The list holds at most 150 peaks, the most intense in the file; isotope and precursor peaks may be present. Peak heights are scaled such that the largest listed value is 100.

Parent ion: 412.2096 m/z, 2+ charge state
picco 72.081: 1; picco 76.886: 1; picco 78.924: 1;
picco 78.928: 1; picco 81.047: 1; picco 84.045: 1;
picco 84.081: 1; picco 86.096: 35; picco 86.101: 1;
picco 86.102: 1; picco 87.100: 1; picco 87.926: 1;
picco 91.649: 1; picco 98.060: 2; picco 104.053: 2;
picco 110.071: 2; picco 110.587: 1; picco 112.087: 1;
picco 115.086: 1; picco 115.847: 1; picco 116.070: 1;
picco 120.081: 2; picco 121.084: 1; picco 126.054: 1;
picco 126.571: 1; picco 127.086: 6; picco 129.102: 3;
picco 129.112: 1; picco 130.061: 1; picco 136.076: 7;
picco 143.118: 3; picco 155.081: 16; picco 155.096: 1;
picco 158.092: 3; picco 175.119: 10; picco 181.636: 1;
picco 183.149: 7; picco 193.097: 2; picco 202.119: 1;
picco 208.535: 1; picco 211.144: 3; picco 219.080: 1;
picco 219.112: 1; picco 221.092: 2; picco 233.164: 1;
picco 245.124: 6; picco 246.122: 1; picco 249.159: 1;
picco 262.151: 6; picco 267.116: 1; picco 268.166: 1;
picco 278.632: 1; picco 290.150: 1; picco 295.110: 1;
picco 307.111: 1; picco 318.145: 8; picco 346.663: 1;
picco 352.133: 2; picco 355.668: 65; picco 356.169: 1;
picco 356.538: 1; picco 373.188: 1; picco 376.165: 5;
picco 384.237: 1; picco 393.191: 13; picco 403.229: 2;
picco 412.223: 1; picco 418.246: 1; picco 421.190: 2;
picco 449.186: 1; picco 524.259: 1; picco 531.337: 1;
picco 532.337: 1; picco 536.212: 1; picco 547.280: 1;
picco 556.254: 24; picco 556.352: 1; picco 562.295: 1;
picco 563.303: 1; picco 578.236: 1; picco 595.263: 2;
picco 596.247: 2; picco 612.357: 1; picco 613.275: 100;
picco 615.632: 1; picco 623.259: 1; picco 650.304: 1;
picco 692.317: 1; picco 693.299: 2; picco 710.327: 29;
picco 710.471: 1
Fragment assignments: 175.119 [y1]; 262.151 [y2]; 393.191 [y3]; 556.254 [y4]; 278.632 [y4++]; 613.275 [y5]; 710.327 [y6]; 355.668 [y6++]; 211.144 [b2]; 268.166 [b3]; 158.092 [y1-NH3]; 245.124 [y2-NH3]; 376.165 [y3-NH3]; 595.263 [y5-H2O]; 596.247 [y5-NH3]; 692.317 [y6-H2O]; 693.299 [y6-NH3]; 346.663 [y6-H2O++]; 183.149 [a2]; 127.086 [int PG-CO]; 155.081 [int PG]; 193.097 [int GY-CO]; 219.080 [int MS]; 221.092 [int GY]; 267.116 [int YM-CO]; 295.110 [int YM]; 318.145 [int PGY]; 352.133 [int GYM]; 449.186 [int PGYM]; 86.096 [imm L/I]; 104.053 [imm M]; 112.087 [imm R-NH3]; 129.112 [imm R]; 136.076 [imm Y]; 87.100 [imm L/I isotope]; 356.169 [y6++ isotope]
Interpretation: LPGYMSR
Confidence: 99%
Formula: C36H58N10O10S | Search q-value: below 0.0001

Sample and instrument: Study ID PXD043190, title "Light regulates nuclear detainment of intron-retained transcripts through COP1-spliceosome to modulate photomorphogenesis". Sample origin: Arabidopsis thaliana. Recorded for this sample: genotype: DCS2 overexpression (YFP tag); treatment: immunoprecipitation bait DCS2 (YFP tag). Cleaved with trypsin. Instrument and fragmentation method: Orbitrap Fusion, HCD.